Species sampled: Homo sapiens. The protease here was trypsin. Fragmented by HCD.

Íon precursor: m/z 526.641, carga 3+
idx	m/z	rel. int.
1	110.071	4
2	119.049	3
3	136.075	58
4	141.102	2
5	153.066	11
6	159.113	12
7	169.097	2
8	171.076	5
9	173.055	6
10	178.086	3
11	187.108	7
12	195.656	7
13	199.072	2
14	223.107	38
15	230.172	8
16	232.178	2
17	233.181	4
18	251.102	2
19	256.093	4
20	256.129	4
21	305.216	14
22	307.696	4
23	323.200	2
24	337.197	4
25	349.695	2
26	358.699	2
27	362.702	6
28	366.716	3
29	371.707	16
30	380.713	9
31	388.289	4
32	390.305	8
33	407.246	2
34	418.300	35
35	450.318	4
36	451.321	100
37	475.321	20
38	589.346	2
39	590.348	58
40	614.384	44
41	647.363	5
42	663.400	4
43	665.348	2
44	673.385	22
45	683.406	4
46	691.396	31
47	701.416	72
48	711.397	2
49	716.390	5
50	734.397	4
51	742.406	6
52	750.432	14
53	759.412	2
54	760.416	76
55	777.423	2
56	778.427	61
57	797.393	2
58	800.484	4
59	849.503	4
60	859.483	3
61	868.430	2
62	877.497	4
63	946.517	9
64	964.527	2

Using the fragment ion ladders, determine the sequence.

A precursor at m/z 526.641 with charge 3+ means a neutral mass of 1576.901 Da.

y-ion series, C-terminus onward, starting at 19.018 (water plus a proton):
y1 451.321: +432.303 = K(+304.21)
y2 614.384: +163.063 = Y
y3 701.416: +87.032 = S
y4 800.484: +99.068 = V
From the final y ion to the full peptide (MH+): 777.42 = an open gap

With a proton (1.007) as the starting point, the b ladder from the N-terminus reads:
b1 418.300: +417.293 = L/I with the terminal +304.21
b2 475.321: +57.021 = G
b3 590.348: +115.027 = D
b4 691.396: +101.048 = T
b5 778.427: +87.031 = S
b6 877.497: +99.070 = V
b7 964.527: +87.030 = S
From the last b ion up to MH+ less water: 595.37 = a gap (could be K(+304.21) + Y, in either order)

It matches (tmtpro)-IGDTSVSYK(tmtpro), which is 1576.896 Da by calculation. Note that the steps do not separate L from I.

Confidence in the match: 0.99
Explained peaks:
y1: 451.321
y2: 614.384
y2^2+: 307.696
y3: 701.416
y4: 800.484
b1: 418.300
b2: 475.321
b3: 590.348
b4: 691.396
b5: 778.427
b6: 877.497
b7: 964.527
y3-H2O: 683.406
b4-H2O: 673.385
b5-H2O: 760.416
b6-H2O: 859.483
b7-H2O: 946.517
a1: 390.305
a4: 663.400
a5: 750.432
a6: 849.503
internal SV-CO: 159.113
internal SV-H2O: 169.097
internal GD: 173.055
internal SV: 187.108
internal SY-CO: 223.107
internal SY: 251.102
imm(Y): 136.075
whole tag: 305.216